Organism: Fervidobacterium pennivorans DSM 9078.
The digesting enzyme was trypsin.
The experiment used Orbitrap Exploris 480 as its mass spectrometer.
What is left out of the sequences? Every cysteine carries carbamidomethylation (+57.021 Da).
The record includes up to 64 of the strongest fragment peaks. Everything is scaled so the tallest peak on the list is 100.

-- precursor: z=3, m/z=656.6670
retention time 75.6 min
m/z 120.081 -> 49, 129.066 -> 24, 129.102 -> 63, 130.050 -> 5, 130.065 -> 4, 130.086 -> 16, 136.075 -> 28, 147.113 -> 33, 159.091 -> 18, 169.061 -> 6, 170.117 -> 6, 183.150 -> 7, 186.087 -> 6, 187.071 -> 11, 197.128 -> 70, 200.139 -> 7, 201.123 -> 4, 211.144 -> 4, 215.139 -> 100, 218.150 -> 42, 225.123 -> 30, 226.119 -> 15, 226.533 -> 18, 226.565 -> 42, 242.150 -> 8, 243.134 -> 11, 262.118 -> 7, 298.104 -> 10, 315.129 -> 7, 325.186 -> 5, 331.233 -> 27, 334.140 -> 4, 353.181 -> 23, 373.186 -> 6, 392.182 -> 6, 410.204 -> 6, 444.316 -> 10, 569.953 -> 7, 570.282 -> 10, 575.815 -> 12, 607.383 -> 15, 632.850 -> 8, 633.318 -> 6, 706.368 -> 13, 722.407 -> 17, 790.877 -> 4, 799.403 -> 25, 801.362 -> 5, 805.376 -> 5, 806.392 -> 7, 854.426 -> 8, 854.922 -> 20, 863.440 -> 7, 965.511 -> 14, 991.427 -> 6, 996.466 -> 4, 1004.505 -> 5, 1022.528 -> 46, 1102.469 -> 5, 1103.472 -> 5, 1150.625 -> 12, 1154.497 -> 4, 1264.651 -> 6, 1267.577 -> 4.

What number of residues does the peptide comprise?
17 residues.

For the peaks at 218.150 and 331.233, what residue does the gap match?
The difference is 113.083, which corresponds to leucine or isoleucine (L/I), residue mass 113.084.

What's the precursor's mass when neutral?
Mass (neutral) 1966.979 Da, computed as (m/z − 1.00728) × 3.

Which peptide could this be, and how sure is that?
EIQGEFNKGGWDYLLAK
Assignment confidence: very high, 99%
Close rivals: -

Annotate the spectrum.
* 147.113 = y1
* 218.150 = y2
* 331.233 = y3
* 444.316 = y4
* 607.383 = y5
* 722.407 = y6
* 965.511 = y8
* 1022.528 = y9
* 1150.625 = y10
* 575.815 = y10 2+
* 1264.651 = y11
* 706.368 = y12 2+
* 799.403 = y14 2+
* 863.440 = y15 2+
* 243.134 = b2
* 129.102 = y1-H2O
* 130.086 = y1-NH3
* 200.139 = y2-H2O
* 201.123 = y2-NH3
* 1004.505 = y9-H2O
* 854.426 = y15-H2O 2+
* 854.922 = y15-NH3 2+
* 225.123 = b2-H2O
* 353.181 = b3-H2O
* 410.204 = b4-H2O
* 215.139 = a2
* 169.061 = int. GE-H2O
* 186.087 = int. QG
* 187.071 = int. GE
* 242.150 = int. IQ
* 262.118 = int. FN
* 315.129 = int. QGE
* 334.140 = int. GEF
* 392.182 = int. DYL
* 120.081 = Imm-F
* 136.075 = Imm-Y
* 159.091 = Imm-W

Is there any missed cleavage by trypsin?
Missed cleavages: 1; C-terminal to K8.